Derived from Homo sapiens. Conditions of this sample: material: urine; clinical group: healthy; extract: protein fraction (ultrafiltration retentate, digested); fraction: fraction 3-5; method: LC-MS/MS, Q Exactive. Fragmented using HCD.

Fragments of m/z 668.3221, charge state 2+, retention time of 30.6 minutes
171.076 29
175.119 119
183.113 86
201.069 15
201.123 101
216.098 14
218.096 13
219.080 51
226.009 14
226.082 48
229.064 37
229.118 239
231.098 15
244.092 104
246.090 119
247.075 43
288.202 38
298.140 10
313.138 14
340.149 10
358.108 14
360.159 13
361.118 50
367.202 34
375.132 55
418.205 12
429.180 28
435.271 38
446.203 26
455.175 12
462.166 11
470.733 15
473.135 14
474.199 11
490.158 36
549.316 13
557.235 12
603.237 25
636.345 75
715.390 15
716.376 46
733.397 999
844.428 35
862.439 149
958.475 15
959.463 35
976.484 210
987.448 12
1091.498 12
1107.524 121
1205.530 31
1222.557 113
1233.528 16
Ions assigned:
  175.12 y1
  201.12 a2
  216.10 internal NE-CO
  218.10 internal MN-CO
  219.08 internal DM-CO
  226.08 internal NE-H2O
  229.12 b2
  244.09 internal NE
  246.09 internal MN
  247.08 internal DM
  288.20 y2
  360.16 b3
  361.12 internal DMN
  367.20 y6++
  375.13 internal MNE
  435.27 y3
  446.20 a4
  474.20 b4
  490.16 internal DMNE
  549.32 y4
  603.24 b5
  636.35 y5
  715.39 y6-H2O
  716.38 y6-NH3
  733.40 y6
  844.43 y7-H2O
  862.44 y7
  958.48 y8-H2O
  959.46 y8-NH3
  976.48 y8
  1107.52 y9
  1205.53 y10-NH3
  1222.56 y10
ID: IDMNEPSNFIR
Reliability: confident, 99%
Elemental formula: C57H90N16O19S | Theoretical neutral mass: 1334.6289 Da | Explained intensity: 89% | Residues the ladder does not order: none